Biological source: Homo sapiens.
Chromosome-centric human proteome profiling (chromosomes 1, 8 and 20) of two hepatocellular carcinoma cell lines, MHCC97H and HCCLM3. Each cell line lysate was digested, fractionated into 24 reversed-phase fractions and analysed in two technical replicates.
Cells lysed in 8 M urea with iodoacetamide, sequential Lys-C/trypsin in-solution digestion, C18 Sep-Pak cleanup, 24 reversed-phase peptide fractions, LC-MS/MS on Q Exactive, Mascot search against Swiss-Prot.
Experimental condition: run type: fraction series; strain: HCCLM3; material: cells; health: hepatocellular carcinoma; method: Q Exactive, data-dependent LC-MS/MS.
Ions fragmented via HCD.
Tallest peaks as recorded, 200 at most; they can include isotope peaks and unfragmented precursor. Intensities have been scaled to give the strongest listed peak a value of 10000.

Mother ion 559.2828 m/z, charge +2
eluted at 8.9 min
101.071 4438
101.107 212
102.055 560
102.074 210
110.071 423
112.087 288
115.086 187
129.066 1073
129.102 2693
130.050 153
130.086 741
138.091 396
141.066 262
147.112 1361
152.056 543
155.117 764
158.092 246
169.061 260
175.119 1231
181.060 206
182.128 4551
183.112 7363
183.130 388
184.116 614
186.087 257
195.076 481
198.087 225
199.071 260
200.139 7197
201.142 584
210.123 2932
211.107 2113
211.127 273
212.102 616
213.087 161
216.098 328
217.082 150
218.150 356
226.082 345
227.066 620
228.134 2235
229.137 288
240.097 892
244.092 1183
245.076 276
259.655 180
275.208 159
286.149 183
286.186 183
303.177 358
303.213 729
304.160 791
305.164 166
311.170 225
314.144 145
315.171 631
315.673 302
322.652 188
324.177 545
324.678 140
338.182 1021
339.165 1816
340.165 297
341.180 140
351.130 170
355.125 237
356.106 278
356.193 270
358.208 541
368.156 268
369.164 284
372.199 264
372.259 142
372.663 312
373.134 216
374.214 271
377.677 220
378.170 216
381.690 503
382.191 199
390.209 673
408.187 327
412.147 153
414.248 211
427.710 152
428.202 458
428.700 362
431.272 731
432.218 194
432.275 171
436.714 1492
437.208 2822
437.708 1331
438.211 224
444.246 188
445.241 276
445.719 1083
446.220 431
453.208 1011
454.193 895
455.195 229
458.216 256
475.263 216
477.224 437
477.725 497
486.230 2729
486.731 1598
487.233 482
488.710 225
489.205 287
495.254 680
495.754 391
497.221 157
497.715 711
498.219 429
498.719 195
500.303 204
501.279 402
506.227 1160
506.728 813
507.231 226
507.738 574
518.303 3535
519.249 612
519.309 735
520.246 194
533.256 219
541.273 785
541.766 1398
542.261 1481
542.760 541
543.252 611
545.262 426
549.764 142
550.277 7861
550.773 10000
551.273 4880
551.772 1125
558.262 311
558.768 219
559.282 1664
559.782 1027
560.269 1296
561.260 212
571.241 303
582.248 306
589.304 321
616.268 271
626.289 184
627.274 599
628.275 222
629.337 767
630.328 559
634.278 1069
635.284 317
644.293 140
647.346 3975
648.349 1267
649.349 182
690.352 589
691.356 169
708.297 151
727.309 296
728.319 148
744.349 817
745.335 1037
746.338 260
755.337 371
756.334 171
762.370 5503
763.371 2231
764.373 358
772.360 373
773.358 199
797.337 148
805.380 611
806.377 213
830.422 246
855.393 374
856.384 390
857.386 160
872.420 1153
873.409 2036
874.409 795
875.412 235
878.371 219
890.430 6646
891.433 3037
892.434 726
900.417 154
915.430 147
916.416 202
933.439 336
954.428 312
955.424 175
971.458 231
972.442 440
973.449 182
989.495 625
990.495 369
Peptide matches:
1. QVQDESQRK	99%
PTMs: none
Precursor mass error: -1.2 ppm
Bonds covered: 8 of 8
Taxon: Homo sapiens
Peak annotations: 101.071 (a1) | 101.107 (imm K) | 102.055 (imm E) | 102.074 (a1 13C) | 112.087 (imm R-NH3) | 129.102 (y1-H2O) | 130.086 (y1-NH3) | 147.112 (y1) | 198.087 (int(SQ-H2O)) | 199.071 (int(ES-H2O)) | 200.139 (a2) | 201.142 (a2 13C) | 210.123 (b2-H2O) | 211.107 (b2-NH3) | 211.127 (b2-H2O 13C) | 216.098 (int(SQ)) | 217.082 (int(ES)) | 227.066 (int(DE-H2O)) | 228.134 (b2) | 229.137 (b2 13C) | 244.092 (int(QD)) | 245.076 (int(DE)) | 259.655 (y4++) | 286.186 (y2-NH3) | 303.213 (y2) | 315.171 (y5-H2O++) | 315.673 (y5-H2O++ 13C) | 324.177 (y5++) | 324.678 (y5++ 13C) | 338.182 (b3-H2O) | 339.165 (b3-NH3) | 340.165 (b3-NH3 13C) | 355.125 (int(QDE-H2O)) | 356.193 (b3) | 372.199 (int(SQR)) | 373.134 (int(QDE)) | 381.690 (y6++) | 382.191 (y6++ 13C) | 414.248 (y3-NH3) | 431.272 (y3) | 432.275 (y3 13C) | 436.714 (y7-H2O++) | 437.208 (y7-NH3++) | 437.708 (y7-NH3++ 13C) | 438.211 (y7-NH3++ 13C2) | 445.719 (y7++) | 446.220 (y7++ 13C) | 453.208 (b4-H2O) | 454.193 (b4-NH3) | 455.195 (b4-NH3 13C) | 477.224 (b8-H2O++) | 477.725 (b8-H2O++ 13C) | 486.230 (b8++) | 486.731 (b8++ 13C) | 487.233 (b8++ 13C2) | 495.254 (y8++) | 495.754 (y8++ 13C) | 501.279 (y4-NH3) | 518.303 (y4) | 519.309 (y4 13C) | 550.277 (precursor-H2O++) | 550.773 (precursor-NH3++) | 551.273 (precursor-NH3++ 13C) | 551.772 (precursor-NH3++ 13C2) | 559.282 (precursor++) | 559.782 (precursor++ 13C) | 582.248 (b5-H2O) | 629.337 (y5-H2O) | 647.346 (y5) | 648.349 (y5 13C) | 649.349 (y5 13C2) | 762.370 (y6) | 763.371 (y6 13C) | 764.373 (y6 13C2) | 797.337 (b7-H2O) | 872.420 (y7-H2O) | 873.409 (y7-NH3) | 874.409 (y7-NH3 13C) | 875.412 (y7-NH3 13C2) | 890.430 (y7) | 891.433 (y7 13C) | 892.434 (y7 13C2) | 954.428 (b8-NH3) | 955.424 (b8-NH3 13C) | 971.458 (b8) | 989.495 (y8) | 990.495 (y8 13C)